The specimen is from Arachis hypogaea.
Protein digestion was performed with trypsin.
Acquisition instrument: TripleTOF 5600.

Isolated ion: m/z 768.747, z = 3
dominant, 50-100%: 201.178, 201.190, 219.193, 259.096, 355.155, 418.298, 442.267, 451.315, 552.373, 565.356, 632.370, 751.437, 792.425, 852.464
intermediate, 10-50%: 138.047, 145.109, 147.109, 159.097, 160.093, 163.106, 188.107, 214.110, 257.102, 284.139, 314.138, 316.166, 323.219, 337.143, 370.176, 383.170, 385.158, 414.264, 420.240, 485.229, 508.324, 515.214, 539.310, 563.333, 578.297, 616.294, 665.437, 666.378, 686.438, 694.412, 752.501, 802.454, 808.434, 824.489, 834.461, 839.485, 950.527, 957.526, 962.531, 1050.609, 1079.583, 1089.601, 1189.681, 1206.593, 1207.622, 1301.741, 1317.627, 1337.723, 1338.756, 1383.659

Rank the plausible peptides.
* [iTRAQ8plex]-LFEGTPEQMQSSLTK[iTRAQ8plex], 99%

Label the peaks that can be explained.
mz,ion
451.315,y1
552.373,y2
665.437,y3
418.298,b1
565.356,b2
694.412,b3
751.437,b4
852.464,b5
950.527,y6-NH3
1337.723,y9-H2O
834.461,b5-H2O

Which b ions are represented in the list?
b1, b2, b3, b4 and b5.

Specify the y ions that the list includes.
y1, y2 and y3.